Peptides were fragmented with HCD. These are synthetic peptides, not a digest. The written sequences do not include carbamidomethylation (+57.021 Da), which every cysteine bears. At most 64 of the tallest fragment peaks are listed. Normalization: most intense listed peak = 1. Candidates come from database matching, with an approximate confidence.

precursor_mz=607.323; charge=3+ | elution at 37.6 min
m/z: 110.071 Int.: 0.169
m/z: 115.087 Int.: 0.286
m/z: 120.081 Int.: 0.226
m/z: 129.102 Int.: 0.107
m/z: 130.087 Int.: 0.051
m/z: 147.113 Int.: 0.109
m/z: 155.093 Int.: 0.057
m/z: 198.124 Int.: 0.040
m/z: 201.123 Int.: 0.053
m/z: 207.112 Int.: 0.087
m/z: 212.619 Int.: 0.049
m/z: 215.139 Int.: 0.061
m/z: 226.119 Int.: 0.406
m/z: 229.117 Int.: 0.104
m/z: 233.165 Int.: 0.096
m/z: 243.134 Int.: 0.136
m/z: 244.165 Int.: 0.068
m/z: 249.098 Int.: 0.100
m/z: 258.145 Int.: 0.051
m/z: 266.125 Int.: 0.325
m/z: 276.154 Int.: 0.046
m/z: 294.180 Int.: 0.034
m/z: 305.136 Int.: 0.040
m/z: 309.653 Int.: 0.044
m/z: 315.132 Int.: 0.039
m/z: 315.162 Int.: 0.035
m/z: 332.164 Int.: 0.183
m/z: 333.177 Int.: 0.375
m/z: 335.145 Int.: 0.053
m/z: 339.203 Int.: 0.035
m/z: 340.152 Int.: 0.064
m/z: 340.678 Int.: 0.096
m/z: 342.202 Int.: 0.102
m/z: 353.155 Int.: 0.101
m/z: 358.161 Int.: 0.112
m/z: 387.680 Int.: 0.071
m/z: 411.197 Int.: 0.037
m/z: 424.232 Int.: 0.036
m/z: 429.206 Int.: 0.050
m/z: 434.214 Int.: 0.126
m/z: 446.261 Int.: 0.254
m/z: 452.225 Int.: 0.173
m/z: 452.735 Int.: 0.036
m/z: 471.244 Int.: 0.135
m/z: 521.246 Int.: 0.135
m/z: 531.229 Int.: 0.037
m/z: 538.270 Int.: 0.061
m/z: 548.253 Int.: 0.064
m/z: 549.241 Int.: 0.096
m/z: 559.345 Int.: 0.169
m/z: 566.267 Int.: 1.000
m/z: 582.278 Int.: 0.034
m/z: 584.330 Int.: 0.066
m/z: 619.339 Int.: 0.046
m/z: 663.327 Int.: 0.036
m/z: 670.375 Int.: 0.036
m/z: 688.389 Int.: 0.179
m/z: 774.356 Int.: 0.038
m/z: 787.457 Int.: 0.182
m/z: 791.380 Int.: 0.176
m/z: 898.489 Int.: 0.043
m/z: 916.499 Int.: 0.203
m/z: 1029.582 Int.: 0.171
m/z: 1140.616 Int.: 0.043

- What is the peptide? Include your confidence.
  HQSVNPQLEVELIGEK - very high, 99%

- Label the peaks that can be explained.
    566.27 b5
  226.12 internal-PQ
  333.18 y3
  266.13 b2
  446.26 y4
  916.50 y8
  332.16 b6^2
  787.46 y7
  688.39 y6
  791.38 b7
  452.23 b4
  1029.58 y9
  559.35 y5
  110.07 imm H
  243.13 internal-LE
  471.24 internal-LEVE
  434.21 b4-H2O
  358.16 internal-EVE
  147.11 y1
  129.10 y1-H2O
  229.12 internal-EV
  342.20 internal-LEV
  353.16 b3
  249.10 b2-NH3
  549.24 b5-NH3
  387.68 b7-NH3^2
  340.15 internal-EVE-H2O
  548.25 b5-H2O
  538.27 a5
  215.14 internal-LE-CO
  335.15 b3-H2O
  201.12 internal-EV-CO
  130.09 y1-NH3
  258.15 y2-H2O
  429.21 internal-QSVN
  276.15 y2
  619.34 y11-NH3^2
  1140.62 y10-NH3
  898.49 y8-H2O
  198.12 internal-PQ-CO
  774.36 b7-NH3
  452.74 b8^2
  663.33 b6
  670.38 y6-H2O
  424.23 a4
  339.20 internal-PQL